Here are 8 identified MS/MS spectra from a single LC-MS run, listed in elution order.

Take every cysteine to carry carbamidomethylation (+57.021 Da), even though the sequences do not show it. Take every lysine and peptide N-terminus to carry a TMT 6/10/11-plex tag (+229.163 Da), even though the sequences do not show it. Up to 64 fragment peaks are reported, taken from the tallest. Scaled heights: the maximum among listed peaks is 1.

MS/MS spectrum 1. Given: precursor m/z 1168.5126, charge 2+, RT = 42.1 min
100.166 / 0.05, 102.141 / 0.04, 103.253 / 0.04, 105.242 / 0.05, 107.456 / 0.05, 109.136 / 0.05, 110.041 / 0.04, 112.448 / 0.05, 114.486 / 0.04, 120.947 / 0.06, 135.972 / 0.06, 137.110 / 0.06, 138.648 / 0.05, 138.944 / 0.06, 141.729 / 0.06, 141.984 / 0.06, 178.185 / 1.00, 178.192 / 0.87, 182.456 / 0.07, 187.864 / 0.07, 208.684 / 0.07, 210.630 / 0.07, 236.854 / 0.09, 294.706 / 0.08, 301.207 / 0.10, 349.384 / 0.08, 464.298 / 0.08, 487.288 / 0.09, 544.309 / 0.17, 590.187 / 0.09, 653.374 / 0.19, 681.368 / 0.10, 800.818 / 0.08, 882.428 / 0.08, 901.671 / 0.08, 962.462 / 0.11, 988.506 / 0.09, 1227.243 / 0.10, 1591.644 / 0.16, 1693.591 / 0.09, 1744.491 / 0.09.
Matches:
1. AWGHPCEM(+15.99)CPAQPHPCR (strong)
Chemical formula: C95[13C]4H147N30[15N]O27S4
Protein match: Fibrillin-1 (FBN1, P35555)
Peak identities:
100.166 / 0.05 <none>, 102.141 / 0.04 <none>, 103.253 / 0.04 <none>, 105.242 / 0.05 <none>, 107.456 / 0.05 <none>, 109.136 / 0.05 <none>, 110.041 / 0.04 <none>, 112.448 / 0.05 <none>, 114.486 / 0.04 <none>, 120.947 / 0.06 <none>, 135.972 / 0.06 <none>, 137.110 / 0.06 <none>, 138.648 / 0.05 <none>, 138.944 / 0.06 <none>, 141.729 / 0.06 <none>, 141.984 / 0.06 <none>, 178.185 / 1.00 <none>, 178.192 / 0.87 <none>, 182.456 / 0.07 <none>, 187.864 / 0.07 <none>, 208.684 / 0.07 <none>, 210.630 / 0.07 <none>, 236.854 / 0.09 <none>, 294.706 / 0.08 <none>, 301.207 / 0.10 <b1>, 349.384 / 0.08 <none>, 464.298 / 0.08 <none>, 487.288 / 0.09 <b2>, 544.309 / 0.17 <b3>, 590.187 / 0.09 <none>, 653.374 / 0.19 <a4>, 681.368 / 0.10 <b4>, 800.818 / 0.08 <none>, 882.428 / 0.08 <none>, 901.671 / 0.08 <none>, 962.462 / 0.11 <y8>, 988.506 / 0.09 <none>, 1227.243 / 0.10 <none>, 1591.644 / 0.16 <none>, 1693.591 / 0.09 <none>, 1744.491 / 0.09 <none>.

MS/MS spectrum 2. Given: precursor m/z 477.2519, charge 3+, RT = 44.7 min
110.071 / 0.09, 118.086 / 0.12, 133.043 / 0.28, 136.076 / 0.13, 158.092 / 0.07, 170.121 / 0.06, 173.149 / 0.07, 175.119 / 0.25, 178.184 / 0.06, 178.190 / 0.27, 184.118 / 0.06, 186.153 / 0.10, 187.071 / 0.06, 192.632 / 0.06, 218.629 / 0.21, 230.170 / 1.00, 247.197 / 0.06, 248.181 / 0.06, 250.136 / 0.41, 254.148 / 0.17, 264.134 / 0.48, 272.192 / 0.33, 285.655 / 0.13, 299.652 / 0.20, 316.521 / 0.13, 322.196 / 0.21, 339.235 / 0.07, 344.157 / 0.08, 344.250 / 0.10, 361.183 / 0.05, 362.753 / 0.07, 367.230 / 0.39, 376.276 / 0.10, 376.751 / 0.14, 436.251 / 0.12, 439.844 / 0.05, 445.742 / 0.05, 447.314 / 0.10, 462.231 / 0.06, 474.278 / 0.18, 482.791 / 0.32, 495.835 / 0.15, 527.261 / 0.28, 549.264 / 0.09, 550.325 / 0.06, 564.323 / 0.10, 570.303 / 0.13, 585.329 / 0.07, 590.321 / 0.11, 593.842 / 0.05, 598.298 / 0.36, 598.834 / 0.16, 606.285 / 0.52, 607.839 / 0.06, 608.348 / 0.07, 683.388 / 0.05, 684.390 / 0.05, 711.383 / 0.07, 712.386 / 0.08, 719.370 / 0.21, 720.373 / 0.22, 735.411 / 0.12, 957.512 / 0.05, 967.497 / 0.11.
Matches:
1. HCALLGSTGER (very strong)
Chemical formula: C56[13C]4H101N18[15N]O19S
Protein match: Hormone-sensitive lipase (LIPE, Q05469)
Peak identities:
110.071 / 0.09 <Imm-H>, 118.086 / 0.12 <none>, 133.043 / 0.28 <Imm-C(cam)>, 136.076 / 0.13 <none>, 158.092 / 0.07 <y1-NH3>, 170.121 / 0.06 <none>, 173.149 / 0.07 <none>, 175.119 / 0.25 <y1>, 178.184 / 0.06 <none>, 178.190 / 0.27 <none>, 184.118 / 0.06 <b1²⁺>, 186.153 / 0.10 <none>, 187.071 / 0.06 <none>, 192.632 / 0.06 <none>, 218.629 / 0.21 <none>, 230.170 / 1.00 <cleaved tag>, 247.197 / 0.06 <none>, 248.181 / 0.06 <none>, 250.136 / 0.41 <none>, 254.148 / 0.17 <none>, 264.134 / 0.48 <b2²⁺>, 272.192 / 0.33 <none>, 285.655 / 0.13 <none>, 299.652 / 0.20 <b3²⁺>, 316.521 / 0.13 <none>, 322.196 / 0.21 <none>, 339.235 / 0.07 <a1>, 344.157 / 0.08 <y3-NH3>, 344.250 / 0.10 <none>, 361.183 / 0.05 <y3>, 362.753 / 0.07 <none>, 367.230 / 0.39 <b1>, 376.276 / 0.10 <none>, 376.751 / 0.14 <none>, 436.251 / 0.12 <none>, 439.844 / 0.05 <none>, 445.742 / 0.05 <none>, 447.314 / 0.10 <none>, 462.231 / 0.06 <y4>, 474.278 / 0.18 <none>, 482.791 / 0.32 <none>, 495.835 / 0.15 <none>, 527.261 / 0.28 <b2>, 549.264 / 0.09 <y5>, 550.325 / 0.06 <none>, 564.323 / 0.10 <none>, 570.303 / 0.13 <a3>, 585.329 / 0.07 <none>, 590.321 / 0.11 <none>, 593.842 / 0.05 <none>, 598.298 / 0.36 <b3>, 598.834 / 0.16 <none>, 606.285 / 0.52 <y6>, 607.839 / 0.06 <none>, 608.348 / 0.07 <none>, 683.388 / 0.05 <a4>, 684.390 / 0.05 <none>, 711.383 / 0.07 <b4>, 712.386 / 0.08 <none>, 719.370 / 0.21 <y7>, 720.373 / 0.22 <none>, 735.411 / 0.12 <none>, 957.512 / 0.05 <none>, 967.497 / 0.11 <none>.

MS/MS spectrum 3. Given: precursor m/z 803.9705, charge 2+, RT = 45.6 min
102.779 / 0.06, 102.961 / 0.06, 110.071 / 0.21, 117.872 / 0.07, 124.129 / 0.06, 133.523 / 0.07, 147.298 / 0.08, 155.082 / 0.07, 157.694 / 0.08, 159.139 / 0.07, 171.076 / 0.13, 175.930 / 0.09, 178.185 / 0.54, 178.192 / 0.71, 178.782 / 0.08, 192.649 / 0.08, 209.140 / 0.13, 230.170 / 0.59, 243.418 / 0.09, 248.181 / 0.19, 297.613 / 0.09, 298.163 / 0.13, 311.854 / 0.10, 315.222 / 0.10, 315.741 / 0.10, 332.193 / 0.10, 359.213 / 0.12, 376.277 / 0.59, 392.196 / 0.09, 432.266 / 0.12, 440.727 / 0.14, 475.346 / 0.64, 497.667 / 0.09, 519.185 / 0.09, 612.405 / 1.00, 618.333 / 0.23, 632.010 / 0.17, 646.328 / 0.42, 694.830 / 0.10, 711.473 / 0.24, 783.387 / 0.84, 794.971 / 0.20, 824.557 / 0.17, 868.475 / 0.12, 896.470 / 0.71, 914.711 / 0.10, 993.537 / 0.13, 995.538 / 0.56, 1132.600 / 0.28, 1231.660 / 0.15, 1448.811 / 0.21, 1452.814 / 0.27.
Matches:
1. ETGEHLVHVK (very strong)
Chemical formula: C66[13C]8H121N17[15N]2O20
Protein match: Filamin-A (FLNA, P21333)
Peak identities:
102.779 / 0.06 <none>, 102.961 / 0.06 <none>, 110.071 / 0.21 <Imm-H>, 117.872 / 0.07 <none>, 124.129 / 0.06 <none>, 133.523 / 0.07 <none>, 147.298 / 0.08 <none>, 155.082 / 0.07 <none>, 157.694 / 0.08 <none>, 159.139 / 0.07 <none>, 171.076 / 0.13 <none>, 175.930 / 0.09 <none>, 178.185 / 0.54 <none>, 178.192 / 0.71 <none>, 178.782 / 0.08 <none>, 192.649 / 0.08 <none>, 209.140 / 0.13 <none>, 230.170 / 0.59 <cleaved tag>, 243.418 / 0.09 <none>, 248.181 / 0.19 <none>, 297.613 / 0.09 <none>, 298.163 / 0.13 <none>, 311.854 / 0.10 <none>, 315.222 / 0.10 <none>, 315.741 / 0.10 <none>, 332.193 / 0.10 <none>, 359.213 / 0.12 <b1>, 376.277 / 0.59 <y1>, 392.196 / 0.09 <b5²⁺>, 432.266 / 0.12 <a2>, 440.727 / 0.14 <none>, 475.346 / 0.64 <y2>, 497.667 / 0.09 <none>, 519.185 / 0.09 <none>, 612.405 / 1.00 <y3>, 618.333 / 0.23 <a4>, 632.010 / 0.17 <none>, 646.328 / 0.42 <b4>, 694.830 / 0.10 <none>, 711.473 / 0.24 <y4>, 783.387 / 0.84 <b5>, 794.971 / 0.20 <p-H2O²⁺>, 824.557 / 0.17 <y5>, 868.475 / 0.12 <a6>, 896.470 / 0.71 <b6>, 914.711 / 0.10 <none>, 993.537 / 0.13 <none>, 995.538 / 0.56 <b7>, 1132.600 / 0.28 <b8>, 1231.660 / 0.15 <b9>, 1448.811 / 0.21 <none>, 1452.814 / 0.27 <none>.

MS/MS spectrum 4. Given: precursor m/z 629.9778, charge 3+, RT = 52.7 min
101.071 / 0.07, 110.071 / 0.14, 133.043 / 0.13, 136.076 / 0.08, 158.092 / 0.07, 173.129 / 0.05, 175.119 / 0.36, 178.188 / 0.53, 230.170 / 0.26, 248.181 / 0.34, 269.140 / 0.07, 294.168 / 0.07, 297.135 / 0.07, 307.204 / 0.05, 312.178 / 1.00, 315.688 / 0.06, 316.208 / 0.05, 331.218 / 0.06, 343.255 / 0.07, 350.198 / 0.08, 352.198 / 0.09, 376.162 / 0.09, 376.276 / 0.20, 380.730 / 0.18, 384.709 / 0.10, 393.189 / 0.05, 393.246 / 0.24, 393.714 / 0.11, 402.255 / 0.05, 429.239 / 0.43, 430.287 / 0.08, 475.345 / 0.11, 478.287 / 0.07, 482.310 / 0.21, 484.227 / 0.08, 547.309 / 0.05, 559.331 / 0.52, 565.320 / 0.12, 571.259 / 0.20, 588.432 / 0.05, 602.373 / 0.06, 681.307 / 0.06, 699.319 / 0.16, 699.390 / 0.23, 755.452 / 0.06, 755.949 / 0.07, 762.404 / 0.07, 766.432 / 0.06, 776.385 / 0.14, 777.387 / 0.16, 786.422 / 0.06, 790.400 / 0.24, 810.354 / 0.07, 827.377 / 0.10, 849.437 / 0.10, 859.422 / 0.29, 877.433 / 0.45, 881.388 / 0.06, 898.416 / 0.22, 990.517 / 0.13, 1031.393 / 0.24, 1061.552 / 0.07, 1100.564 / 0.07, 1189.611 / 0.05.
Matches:
1. ISEACSLAQQSGDHR (very strong)
Chemical formula: C73[13C]4H127N24[15N]O28S
Protein match: Nuclear pore complex protein Nup98-Nup96 (NUP98, P52948)
Peak identities:
101.071 / 0.07 <Imm-Q>, 110.071 / 0.14 <Imm-H>, 133.043 / 0.13 <Imm-C(cam)>, 136.076 / 0.08 <none>, 158.092 / 0.07 <y1-NH3>, 173.129 / 0.05 <none>, 175.119 / 0.36 <y1>, 178.188 / 0.53 <none>, 230.170 / 0.26 <cleaved tag>, 248.181 / 0.34 <none>, 269.140 / 0.07 <none>, 294.168 / 0.07 <y2-H2O>, 297.135 / 0.07 <none>, 307.204 / 0.05 <none>, 312.178 / 1.00 <y2>, 315.688 / 0.06 <none>, 316.208 / 0.05 <none>, 331.218 / 0.06 <none>, 343.255 / 0.07 <b1>, 350.198 / 0.08 <none>, 352.198 / 0.09 <none>, 376.162 / 0.09 <none>, 376.276 / 0.20 <none>, 380.730 / 0.18 <none>, 384.709 / 0.10 <none>, 393.189 / 0.05 <none>, 393.246 / 0.24 <none>, 393.714 / 0.11 <none>, 402.255 / 0.05 <none>, 429.239 / 0.43 <none>, 430.287 / 0.08 <b2>, 475.345 / 0.11 <none>, 478.287 / 0.07 <none>, 482.310 / 0.21 <none>, 484.227 / 0.08 <y4>, 547.309 / 0.05 <none>, 559.331 / 0.52 <b3>, 565.320 / 0.12 <none>, 571.259 / 0.20 <y5>, 588.432 / 0.05 <none>, 602.373 / 0.06 <none>, 681.307 / 0.06 <y6-H2O>, 699.319 / 0.16 <y6>, 699.390 / 0.23 <none>, 755.452 / 0.06 <none>, 755.949 / 0.07 <none>, 762.404 / 0.07 <a5>, 766.432 / 0.06 <none>, 776.385 / 0.14 <none>, 777.387 / 0.16 <none>, 786.422 / 0.06 <none>, 790.400 / 0.24 <b5>, 810.354 / 0.07 <y7-NH3>, 827.377 / 0.10 <y7>, 849.437 / 0.10 <a6>, 859.422 / 0.29 <b6-H2O>, 877.433 / 0.45 <b6>, 881.388 / 0.06 <y8-NH3>, 898.416 / 0.22 <y8>, 990.517 / 0.13 <b7>, 1031.393 / 0.24 <none>, 1061.552 / 0.07 <b8>, 1100.564 / 0.07 <none>, 1189.611 / 0.05 <b9>.

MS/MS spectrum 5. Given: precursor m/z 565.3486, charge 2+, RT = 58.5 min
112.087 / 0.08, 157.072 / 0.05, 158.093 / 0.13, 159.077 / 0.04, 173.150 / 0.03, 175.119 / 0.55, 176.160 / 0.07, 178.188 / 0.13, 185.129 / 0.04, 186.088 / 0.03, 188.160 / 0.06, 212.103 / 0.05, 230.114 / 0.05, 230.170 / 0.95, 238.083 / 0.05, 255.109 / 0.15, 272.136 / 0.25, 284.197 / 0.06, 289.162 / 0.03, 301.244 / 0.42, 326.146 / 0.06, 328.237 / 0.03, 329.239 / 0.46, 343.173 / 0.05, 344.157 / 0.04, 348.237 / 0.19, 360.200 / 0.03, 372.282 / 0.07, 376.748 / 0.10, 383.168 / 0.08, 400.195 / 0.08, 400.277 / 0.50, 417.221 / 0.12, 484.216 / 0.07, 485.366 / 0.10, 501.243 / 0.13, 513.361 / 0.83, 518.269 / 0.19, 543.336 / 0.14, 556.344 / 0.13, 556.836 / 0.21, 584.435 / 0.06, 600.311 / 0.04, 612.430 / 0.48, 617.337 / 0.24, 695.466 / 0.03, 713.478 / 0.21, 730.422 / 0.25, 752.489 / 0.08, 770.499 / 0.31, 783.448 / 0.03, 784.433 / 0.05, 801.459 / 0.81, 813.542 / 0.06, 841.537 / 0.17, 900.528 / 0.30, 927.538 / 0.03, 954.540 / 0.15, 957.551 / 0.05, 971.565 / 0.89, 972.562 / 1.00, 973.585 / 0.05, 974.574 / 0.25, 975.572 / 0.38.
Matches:
1. VALVTGANR (very strong)
Chemical formula: C46[13C]4H89N14[15N]O14
Protein match: Carbonyl reductase [NADPH] 3 (CBR3, O75828)
Peak identities:
112.087 / 0.08 <Imm-R-NH3>, 157.072 / 0.05 <none>, 158.093 / 0.13 <y1-NH3>, 159.077 / 0.04 <internal TG>, 173.150 / 0.03 <none>, 175.119 / 0.55 <y1>, 176.160 / 0.07 <none>, 178.188 / 0.13 <none>, 185.129 / 0.04 <internal AL>, 186.088 / 0.03 <internal AN>, 188.160 / 0.06 <none>, 212.103 / 0.05 <internal TGA-H2O>, 230.114 / 0.05 <internal TGA>, 230.170 / 0.95 <cleaved tag>, 238.083 / 0.05 <none>, 255.109 / 0.15 <none>, 272.136 / 0.25 <y2-NH3>, 284.197 / 0.06 <internal ALV>, 289.162 / 0.03 <y2>, 301.244 / 0.42 <a1>, 326.146 / 0.06 <none>, 328.237 / 0.03 <none>, 329.239 / 0.46 <b1>, 343.173 / 0.05 <y3-NH3>, 344.157 / 0.04 <internal TGAN>, 348.237 / 0.19 <none>, 360.200 / 0.03 <y3>, 372.282 / 0.07 <a2>, 376.748 / 0.10 <none>, 383.168 / 0.08 <none>, 400.195 / 0.08 <y4-NH3>, 400.277 / 0.50 <b2>, 417.221 / 0.12 <y4>, 484.216 / 0.07 <none>, 485.366 / 0.10 <a3>, 501.243 / 0.13 <y5-NH3>, 513.361 / 0.83 <b3>, 518.269 / 0.19 <y5>, 543.336 / 0.14 <none>, 556.344 / 0.13 <p-H2O²⁺>, 556.836 / 0.21 <p-NH3²⁺>, 584.435 / 0.06 <a4>, 600.311 / 0.04 <y6-NH3>, 612.430 / 0.48 <b4>, 617.337 / 0.24 <y6>, 695.466 / 0.03 <b5-H2O>, 713.478 / 0.21 <b5>, 730.422 / 0.25 <y7>, 752.489 / 0.08 <b6-H2O>, 770.499 / 0.31 <b6>, 783.448 / 0.03 <y8-H2O>, 784.433 / 0.05 <y8-NH3>, 801.459 / 0.81 <y8>, 813.542 / 0.06 <a7>, 841.537 / 0.17 <b7>, 900.528 / 0.30 <none>, 927.538 / 0.03 <none>, 954.540 / 0.15 <none>, 957.551 / 0.05 <none>, 971.565 / 0.89 <none>, 972.562 / 1.00 <none>, 973.585 / 0.05 <none>, 974.574 / 0.25 <none>, 975.572 / 0.38 <none>.

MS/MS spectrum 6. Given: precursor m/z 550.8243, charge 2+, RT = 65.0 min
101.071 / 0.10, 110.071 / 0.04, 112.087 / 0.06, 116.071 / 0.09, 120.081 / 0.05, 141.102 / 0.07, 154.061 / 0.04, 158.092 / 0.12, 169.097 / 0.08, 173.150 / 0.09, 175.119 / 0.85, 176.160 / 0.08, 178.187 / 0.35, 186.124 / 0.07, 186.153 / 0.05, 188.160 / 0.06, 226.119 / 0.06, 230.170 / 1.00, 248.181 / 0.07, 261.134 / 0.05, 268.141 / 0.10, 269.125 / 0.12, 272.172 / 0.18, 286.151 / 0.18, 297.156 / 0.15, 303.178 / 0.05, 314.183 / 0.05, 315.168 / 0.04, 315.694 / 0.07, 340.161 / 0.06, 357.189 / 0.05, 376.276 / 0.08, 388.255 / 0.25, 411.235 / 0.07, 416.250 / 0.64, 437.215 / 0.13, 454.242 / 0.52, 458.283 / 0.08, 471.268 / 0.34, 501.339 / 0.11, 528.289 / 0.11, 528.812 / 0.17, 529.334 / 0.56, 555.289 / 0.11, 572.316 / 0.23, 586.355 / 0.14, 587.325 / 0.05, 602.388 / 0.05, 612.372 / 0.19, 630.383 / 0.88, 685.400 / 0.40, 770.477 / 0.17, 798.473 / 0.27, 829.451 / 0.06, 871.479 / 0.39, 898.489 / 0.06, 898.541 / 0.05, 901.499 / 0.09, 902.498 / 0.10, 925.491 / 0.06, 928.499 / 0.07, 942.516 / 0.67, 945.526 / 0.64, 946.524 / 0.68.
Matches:
1. WITPAQR (very strong)
Chemical formula: C48[13C]4H82N13[15N]O12
Protein match: Collagen alpha-1(XV) chain (COL15A1, P39059)
Peak identities:
101.071 / 0.10 <Imm-Q>, 110.071 / 0.04 <none>, 112.087 / 0.06 <Imm-R-NH3>, 116.071 / 0.09 <none>, 120.081 / 0.05 <none>, 141.102 / 0.07 <internal PA-CO>, 154.061 / 0.04 <none>, 158.092 / 0.12 <y1-NH3>, 169.097 / 0.08 <internal PA>, 173.150 / 0.09 <none>, 175.119 / 0.85 <y1>, 176.160 / 0.08 <none>, 178.187 / 0.35 <none>, 186.124 / 0.07 <none>, 186.153 / 0.05 <none>, 188.160 / 0.06 <none>, 226.119 / 0.06 <none>, 230.170 / 1.00 <cleaved tag>, 248.181 / 0.07 <none>, 261.134 / 0.05 <none>, 268.141 / 0.10 <none>, 269.125 / 0.12 <none>, 272.172 / 0.18 <none>, 286.151 / 0.18 <y2-NH3>, 297.156 / 0.15 <internal PAQ>, 303.178 / 0.05 <y2>, 314.183 / 0.05 <none>, 315.168 / 0.04 <none>, 315.694 / 0.07 <none>, 340.161 / 0.06 <none>, 357.189 / 0.05 <y3-NH3>, 376.276 / 0.08 <none>, 388.255 / 0.25 <a1>, 411.235 / 0.07 <none>, 416.250 / 0.64 <b1>, 437.215 / 0.13 <none>, 454.242 / 0.52 <y4-NH3>, 458.283 / 0.08 <none>, 471.268 / 0.34 <y4>, 501.339 / 0.11 <a2>, 528.289 / 0.11 <none>, 528.812 / 0.17 <none>, 529.334 / 0.56 <b2>, 555.289 / 0.11 <y5-NH3>, 572.316 / 0.23 <y5>, 586.355 / 0.14 <none>, 587.325 / 0.05 <none>, 602.388 / 0.05 <a3>, 612.372 / 0.19 <b3-H2O>, 630.383 / 0.88 <b3>, 685.400 / 0.40 <y6>, 770.477 / 0.17 <a5>, 798.473 / 0.27 <b5>, 829.451 / 0.06 <none>, 871.479 / 0.39 <none>, 898.489 / 0.06 <none>, 898.541 / 0.05 <none>, 901.499 / 0.09 <none>, 902.498 / 0.10 <none>, 925.491 / 0.06 <none>, 928.499 / 0.07 <none>, 942.516 / 0.67 <none>, 945.526 / 0.64 <none>, 946.524 / 0.68 <none>.

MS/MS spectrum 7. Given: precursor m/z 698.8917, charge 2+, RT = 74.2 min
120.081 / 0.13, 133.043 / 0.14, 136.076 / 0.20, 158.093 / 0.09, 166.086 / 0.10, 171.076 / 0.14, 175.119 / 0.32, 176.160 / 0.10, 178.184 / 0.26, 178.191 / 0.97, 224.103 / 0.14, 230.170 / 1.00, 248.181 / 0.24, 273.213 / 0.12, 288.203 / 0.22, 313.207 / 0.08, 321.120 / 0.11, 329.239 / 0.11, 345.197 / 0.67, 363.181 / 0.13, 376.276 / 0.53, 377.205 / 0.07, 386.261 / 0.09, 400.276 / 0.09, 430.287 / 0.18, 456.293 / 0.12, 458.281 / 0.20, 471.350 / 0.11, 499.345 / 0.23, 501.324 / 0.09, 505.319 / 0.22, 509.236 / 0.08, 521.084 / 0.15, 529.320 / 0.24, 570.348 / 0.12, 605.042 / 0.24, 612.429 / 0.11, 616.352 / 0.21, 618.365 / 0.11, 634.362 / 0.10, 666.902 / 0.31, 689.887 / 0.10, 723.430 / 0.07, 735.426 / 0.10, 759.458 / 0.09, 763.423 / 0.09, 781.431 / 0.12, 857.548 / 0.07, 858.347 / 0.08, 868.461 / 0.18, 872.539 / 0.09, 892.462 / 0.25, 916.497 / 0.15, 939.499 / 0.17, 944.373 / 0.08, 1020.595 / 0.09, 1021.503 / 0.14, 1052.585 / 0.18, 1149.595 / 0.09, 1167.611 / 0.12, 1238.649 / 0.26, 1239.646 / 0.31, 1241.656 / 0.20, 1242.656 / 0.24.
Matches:
1. DLASFEEK (very strong)
Chemical formula: C57[13C]8H103N11[15N]2O20
Protein match: Guanine nucleotide exchange factor DBS (MCF2L, O15068)
Peak identities:
120.081 / 0.13 <Imm-F>, 133.043 / 0.14 <none>, 136.076 / 0.20 <none>, 158.093 / 0.09 <none>, 166.086 / 0.10 <none>, 171.076 / 0.14 <none>, 175.119 / 0.32 <none>, 176.160 / 0.10 <none>, 178.184 / 0.26 <none>, 178.191 / 0.97 <none>, 224.103 / 0.14 <none>, 230.170 / 1.00 <cleaved tag>, 248.181 / 0.24 <none>, 273.213 / 0.12 <none>, 288.203 / 0.22 <none>, 313.207 / 0.08 <none>, 321.120 / 0.11 <none>, 329.239 / 0.11 <none>, 345.197 / 0.67 <b1>, 363.181 / 0.13 <none>, 376.276 / 0.53 <y1>, 377.205 / 0.07 <none>, 386.261 / 0.09 <none>, 400.276 / 0.09 <none>, 430.287 / 0.18 <a2>, 456.293 / 0.12 <none>, 458.281 / 0.20 <b2>, 471.350 / 0.11 <none>, 499.345 / 0.23 <none>, 501.324 / 0.09 <a3>, 505.319 / 0.22 <y2>, 509.236 / 0.08 <none>, 521.084 / 0.15 <none>, 529.320 / 0.24 <b3>, 570.348 / 0.12 <none>, 605.042 / 0.24 <none>, 612.429 / 0.11 <none>, 616.352 / 0.21 <b4>, 618.365 / 0.11 <none>, 634.362 / 0.10 <y3>, 666.902 / 0.31 <none>, 689.887 / 0.10 <p-H2O²⁺>, 723.430 / 0.07 <none>, 735.426 / 0.10 <a5>, 759.458 / 0.09 <none>, 763.423 / 0.09 <b5>, 781.431 / 0.12 <y4>, 857.548 / 0.07 <none>, 858.347 / 0.08 <none>, 868.461 / 0.18 <y5>, 872.539 / 0.09 <none>, 892.462 / 0.25 <b6>, 916.497 / 0.15 <none>, 939.499 / 0.17 <y6>, 944.373 / 0.08 <none>, 1020.595 / 0.09 <none>, 1021.503 / 0.14 <b7>, 1052.585 / 0.18 <y7>, 1149.595 / 0.09 <none>, 1167.611 / 0.12 <none>, 1238.649 / 0.26 <none>, 1239.646 / 0.31 <none>, 1241.656 / 0.20 <none>, 1242.656 / 0.24 <none>.

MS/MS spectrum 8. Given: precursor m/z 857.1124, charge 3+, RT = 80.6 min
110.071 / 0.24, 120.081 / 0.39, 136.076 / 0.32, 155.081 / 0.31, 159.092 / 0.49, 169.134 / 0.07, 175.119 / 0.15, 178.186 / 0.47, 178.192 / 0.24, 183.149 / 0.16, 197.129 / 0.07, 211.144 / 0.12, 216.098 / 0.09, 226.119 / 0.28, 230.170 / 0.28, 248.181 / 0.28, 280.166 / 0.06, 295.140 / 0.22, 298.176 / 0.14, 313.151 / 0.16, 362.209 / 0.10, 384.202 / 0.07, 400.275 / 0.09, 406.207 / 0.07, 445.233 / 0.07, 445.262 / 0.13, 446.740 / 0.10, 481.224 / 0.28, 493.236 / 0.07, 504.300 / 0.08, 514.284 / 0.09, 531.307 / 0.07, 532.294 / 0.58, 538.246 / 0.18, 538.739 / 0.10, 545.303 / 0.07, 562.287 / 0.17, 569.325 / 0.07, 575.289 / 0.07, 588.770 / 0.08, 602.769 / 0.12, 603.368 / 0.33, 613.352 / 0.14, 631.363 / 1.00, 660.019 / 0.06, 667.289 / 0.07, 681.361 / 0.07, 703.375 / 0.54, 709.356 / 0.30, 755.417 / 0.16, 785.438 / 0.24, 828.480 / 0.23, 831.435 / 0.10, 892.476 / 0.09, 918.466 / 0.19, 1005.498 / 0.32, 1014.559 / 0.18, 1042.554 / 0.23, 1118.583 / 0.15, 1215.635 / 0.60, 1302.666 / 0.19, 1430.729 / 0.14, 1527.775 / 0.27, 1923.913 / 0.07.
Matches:
1. SQSVPGAWPGASPLSSQPLSGSSR (very strong)
Chemical formula: C108[13C]4H178N31[15N]O37
Protein match: Tensin-1 (TNS1, Q9HBL0)
Peak identities:
110.071 / 0.24 <none>, 120.081 / 0.39 <none>, 136.076 / 0.32 <none>, 155.081 / 0.31 <internal PG>, 159.092 / 0.49 <Imm-W>, 169.134 / 0.07 <internal VP-CO>, 175.119 / 0.15 <y1>, 178.186 / 0.47 <none>, 178.192 / 0.24 <none>, 183.149 / 0.16 <internal PL-CO>, 197.129 / 0.07 <internal VP>, 211.144 / 0.12 <internal PL>, 216.098 / 0.09 <internal QS>, 226.119 / 0.28 <internal QP>, 230.170 / 0.28 <cleaved tag>, 248.181 / 0.28 <none>, 280.166 / 0.06 <internal SPL-H2O>, 295.140 / 0.22 <internal SQP-H2O>, 298.176 / 0.14 <internal SPL>, 313.151 / 0.16 <internal SQP>, 362.209 / 0.10 <none>, 384.202 / 0.07 <none>, 400.275 / 0.09 <none>, 406.207 / 0.07 <y4>, 445.233 / 0.07 <none>, 445.262 / 0.13 <b2>, 446.740 / 0.10 <none>, 481.224 / 0.28 <none>, 493.236 / 0.07 <y5>, 504.300 / 0.08 <a3>, 514.284 / 0.09 <b3-H2O>, 531.307 / 0.07 <none>, 532.294 / 0.58 <b3>, 538.246 / 0.18 <none>, 538.739 / 0.10 <none>, 545.303 / 0.07 <none>, 562.287 / 0.17 <none>, 569.325 / 0.07 <none>, 575.289 / 0.07 <none>, 588.770 / 0.08 <none>, 602.769 / 0.12 <none>, 603.368 / 0.33 <a4>, 613.352 / 0.14 <b4-H2O>, 631.363 / 1.00 <b4>, 660.019 / 0.06 <none>, 667.289 / 0.07 <none>, 681.361 / 0.07 <none>, 703.375 / 0.54 <y7>, 709.356 / 0.30 <none>, 755.417 / 0.16 <none>, 785.438 / 0.24 <b6>, 828.480 / 0.23 <none>, 831.435 / 0.10 <y8>, 892.476 / 0.09 <none>, 918.466 / 0.19 <y9>, 1005.498 / 0.32 <y10>, 1014.559 / 0.18 <a8>, 1042.554 / 0.23 <b8>, 1118.583 / 0.15 <y11>, 1215.635 / 0.60 <y12>, 1302.666 / 0.19 <y13>, 1430.729 / 0.14 <y15>, 1527.775 / 0.27 <y16>, 1923.913 / 0.07 <none>.

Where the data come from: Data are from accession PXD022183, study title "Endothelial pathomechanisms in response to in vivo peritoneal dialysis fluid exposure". Sample source (organism): Homo sapiens. The study examines how exposure to conventional glucose-based peritoneal dialysis fluid changes the proteome of peritoneal vascular endothelium. Omental arterioles were micro-dissected from biopsies of children on peritoneal dialysis and of age-matched controls with normal renal function, then compared by TMT multiplexed proteomics; a parallel in vitro endothelial cell model tested dialysis fluid with and without alanyl-glutamine. Enzyme: trypsin. Spectra were acquired by HCD fragmentation; the instrument was Q Exactive.